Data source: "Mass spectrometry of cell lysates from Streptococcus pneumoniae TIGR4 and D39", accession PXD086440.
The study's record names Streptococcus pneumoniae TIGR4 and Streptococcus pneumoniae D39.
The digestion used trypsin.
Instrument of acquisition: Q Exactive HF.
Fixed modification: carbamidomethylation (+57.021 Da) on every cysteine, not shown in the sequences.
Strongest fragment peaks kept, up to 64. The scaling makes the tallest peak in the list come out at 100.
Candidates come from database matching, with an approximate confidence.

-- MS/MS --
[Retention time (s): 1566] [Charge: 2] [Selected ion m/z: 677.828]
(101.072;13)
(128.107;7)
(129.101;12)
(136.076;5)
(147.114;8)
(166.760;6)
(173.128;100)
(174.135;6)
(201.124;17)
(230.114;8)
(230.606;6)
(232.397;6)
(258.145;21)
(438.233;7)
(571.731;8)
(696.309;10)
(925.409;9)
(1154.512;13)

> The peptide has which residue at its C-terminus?
Lysine, written K.

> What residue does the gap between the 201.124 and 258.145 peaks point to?
The observed gap, 57.021, agrees with the residue mass of glycine (G), 57.021.

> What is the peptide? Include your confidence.
1) TVGATTQEEYQK (secure, 99%)

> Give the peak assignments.
101.07 [immonium Q]; 129.10 [y1-H2O+]; 136.08 [immonium Y]; 147.11 [y1+]; 173.13 [a2+]; 201.12 [b2+]; 230.11 [internal TQ]; 258.15 [b3+]; 438.23 [y3+]; 696.31 [y5+]; 925.41 [y7+]; 1154.51 [y10+]

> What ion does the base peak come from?
Peak m/z 173.128 -> a2+: the first 2 residues (TV), charge 1+, minus CO.